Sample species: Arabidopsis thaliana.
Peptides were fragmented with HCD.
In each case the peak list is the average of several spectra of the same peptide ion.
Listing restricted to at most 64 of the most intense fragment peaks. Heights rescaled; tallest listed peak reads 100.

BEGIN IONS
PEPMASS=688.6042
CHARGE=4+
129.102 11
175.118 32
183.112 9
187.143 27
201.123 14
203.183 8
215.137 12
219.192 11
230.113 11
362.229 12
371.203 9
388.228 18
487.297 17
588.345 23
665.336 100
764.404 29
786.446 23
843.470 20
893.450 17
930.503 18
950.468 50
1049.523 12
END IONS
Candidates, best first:
1. [iTRAQ8plex]-GTSDVEGVVTLTQDDSGPTTVNVR: 0.99
Mods: an iTRAQ 8-plex tag on the N-terminus
Calculated mass: 2750.3877 Da
Share of listed intensity explained: 94%
Backbone bonds with an ion: 13 of 23
Protein's organism: Arabidopsis thaliana
Matched peaks: b4 at 665.336; b7 at 950.468; y1 at 175.118; b5 at 764.404; int. TL-CO at 187.143; y5 at 588.345; y7 at 786.446; y8 at 843.470; y3 at 388.228; y9 at 930.503; b6 at 893.450; y4 at 487.297; int. VT at 201.123; int. TL at 215.137; b1 at 362.229; b8 at 1049.523; int. TQ at 230.113; int. VT-H2O at 183.112; y3-NH3 at 371.203